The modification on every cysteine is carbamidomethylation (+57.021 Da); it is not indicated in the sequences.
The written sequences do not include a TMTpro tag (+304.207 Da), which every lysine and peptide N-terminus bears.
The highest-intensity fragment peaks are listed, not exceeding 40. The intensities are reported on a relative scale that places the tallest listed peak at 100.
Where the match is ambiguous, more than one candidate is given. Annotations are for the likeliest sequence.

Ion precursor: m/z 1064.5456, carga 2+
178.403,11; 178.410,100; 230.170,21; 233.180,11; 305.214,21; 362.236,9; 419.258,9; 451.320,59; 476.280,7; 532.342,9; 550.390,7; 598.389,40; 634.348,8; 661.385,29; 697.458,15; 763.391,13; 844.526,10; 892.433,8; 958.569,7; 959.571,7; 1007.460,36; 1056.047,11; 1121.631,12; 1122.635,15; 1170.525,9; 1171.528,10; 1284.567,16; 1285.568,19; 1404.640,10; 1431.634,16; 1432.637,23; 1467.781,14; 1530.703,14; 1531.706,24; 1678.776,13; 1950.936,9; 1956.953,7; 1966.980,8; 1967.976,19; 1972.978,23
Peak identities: {"y1": 451.320, "y2": 598.389, "b7": 1007.460, "b11 iso1": 1531.706, "b10 iso1": 1432.637, "cleaved tag": 305.214, "b9 iso1": 1285.568, "b10": 1431.634, "b9": 1284.567, "y3": 697.458, "y6 iso1": 1122.635, "b11": 1530.703, "b5": 763.391, "y6": 1121.631, "b8 iso1": 1171.528, "y4": 844.526, "b8": 1170.525, "b1": 362.236, "b4": 634.348, "b6": 892.433, "y5 iso1": 959.571, "b2": 476.280, "y5": 958.569}
Candidate: GNGTEEDYNFVFK
ID confidence: 0.99
Close rivals: none in contention
Monoisotopic mass: 2127.0770 Da
Precursor mass error: -0.2 ppm
Bond coverage: 11 of 12
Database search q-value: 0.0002
From protein: Ras-related protein Rab-25 (RAB25, P57735)
Protein positions: 2-14
Species: Homo sapiens
Residues the ladder does not order: G3-T4

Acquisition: Derived from Homo sapiens. Sample conditions: strain: HCT116; material: cell lysate; extract: soluble fraction after 48-58 °C heat gradient; multiplexed treatments: water control, O-acetyl-ADP-ribose, ADP-ribose, nicotinamide, NAD, AMP (1 mM each). Enzyme used for proteolysis: trypsin. Fragment spectra were generated by HCD and measured on Orbitrap Fusion Lumos.